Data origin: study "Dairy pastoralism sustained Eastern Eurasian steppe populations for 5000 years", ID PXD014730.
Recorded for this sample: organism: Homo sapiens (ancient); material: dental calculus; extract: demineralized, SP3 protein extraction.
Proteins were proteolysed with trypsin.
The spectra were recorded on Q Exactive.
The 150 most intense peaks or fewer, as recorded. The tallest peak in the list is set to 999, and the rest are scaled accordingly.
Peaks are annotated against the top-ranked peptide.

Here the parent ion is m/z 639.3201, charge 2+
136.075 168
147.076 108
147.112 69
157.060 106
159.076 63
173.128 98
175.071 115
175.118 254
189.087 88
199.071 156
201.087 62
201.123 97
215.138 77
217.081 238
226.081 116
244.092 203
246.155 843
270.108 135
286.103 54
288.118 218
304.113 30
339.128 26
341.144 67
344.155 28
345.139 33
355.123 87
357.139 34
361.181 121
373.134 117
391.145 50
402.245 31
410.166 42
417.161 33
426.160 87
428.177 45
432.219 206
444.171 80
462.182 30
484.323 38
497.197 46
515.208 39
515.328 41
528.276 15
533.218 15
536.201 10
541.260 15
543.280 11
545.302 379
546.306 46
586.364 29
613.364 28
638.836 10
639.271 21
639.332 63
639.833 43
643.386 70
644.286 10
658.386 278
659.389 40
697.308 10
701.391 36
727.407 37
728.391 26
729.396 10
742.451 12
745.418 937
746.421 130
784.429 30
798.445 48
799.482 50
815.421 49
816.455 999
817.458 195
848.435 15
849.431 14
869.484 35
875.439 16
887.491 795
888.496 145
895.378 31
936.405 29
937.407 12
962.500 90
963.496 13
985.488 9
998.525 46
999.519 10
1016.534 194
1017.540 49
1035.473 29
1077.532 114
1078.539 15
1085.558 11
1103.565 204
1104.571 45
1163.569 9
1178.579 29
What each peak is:
175.118  y1+
246.155  y2+
361.181  y3+
432.219  y4+
745.418  y7+
816.455  y8+
887.491  y9+
1016.534  y10+
1103.565  y11+
175.071  b2+
391.145  b4+
462.182  b5+
533.218  b6+
344.155  y3-NH3+
727.407  y7-H2O+
728.391  y7-NH3+
798.445  y8-H2O+
869.484  y9-H2O+
998.525  y10-H2O+
1085.558  y11-H2O+
543.280  y11-H2O++
157.060  b2-H2O+
244.092  b3-H2O+
373.134  b4-H2O+
444.171  b5-H2O+
515.208  b6-H2O+
147.076  a2+
189.087  int. SE-CO
199.071  int. SE-H2O
201.087  int. EA
215.138  int. TL
217.081  int. SE
270.108  int. SEA-H2O
286.103  int. SSE-H2O
288.118  int. SEA
304.113  int. SSE
729.396  y7-NH3+ M+1
746.421  y7+ M+1
817.458  y8+ M+1
888.496  y9+ M+1
1017.540  y10+ M+1
1104.571  y11+ M+1
Match: SSSEAATLVADAR
Assignment confidence: 70%
Alternatives: SSSEAATVLADAR (25%)
Measured neutral mass: 1276.626 Da